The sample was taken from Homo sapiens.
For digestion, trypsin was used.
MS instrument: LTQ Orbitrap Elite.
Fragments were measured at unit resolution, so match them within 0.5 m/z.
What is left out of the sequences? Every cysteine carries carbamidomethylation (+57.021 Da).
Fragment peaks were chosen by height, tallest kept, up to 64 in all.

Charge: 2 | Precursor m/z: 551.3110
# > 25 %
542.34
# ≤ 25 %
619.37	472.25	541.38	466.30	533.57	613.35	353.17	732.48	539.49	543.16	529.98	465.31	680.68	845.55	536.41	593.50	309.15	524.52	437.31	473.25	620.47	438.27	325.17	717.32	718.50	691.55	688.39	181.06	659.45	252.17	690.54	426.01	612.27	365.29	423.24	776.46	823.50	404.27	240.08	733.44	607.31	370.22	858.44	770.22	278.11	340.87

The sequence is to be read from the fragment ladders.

Precursor m/z 551.3110 at 2+ works out to 1100.607 Da neutral mass.

Here is the y series, read from the C-terminus and starting from water plus a proton (19.018):
y 309.15: +290.13 = a gap, left open
y 472.25: +163.10 = Y
y 619.37: +147.12 = F
y 732.48: +113.11 = L/I
y 845.55: +113.07 = L/I
Spacing between the final y ion and MH+: 256.06 = possibly K/Q + K/Q

These steps get as far as <256.06>LLFY<290.13>, leaving the gaps open. Read L as L or I.

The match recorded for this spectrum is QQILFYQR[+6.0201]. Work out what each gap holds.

256.06 Da is QQ, whose residues add up to 256.117.
290.13 Da is QR[+6.0201], whose residues add up to 290.180.
The whole peptide comes to 1100.607 Da, against 1100.607 measured.

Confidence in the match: confident, 99%
Peaks accounted for:
309.15 y2+
353.17 b3-NH3+
465.31 b4-H2O+
466.30 b4-NH3+
472.25 y3+
473.25 y3+ iso1
542.34 prec-H2O++
613.35 b5-NH3+
619.37 y4+
620.47 y4+ iso1
732.48 y5+
733.44 y5+ iso1
845.55 y6+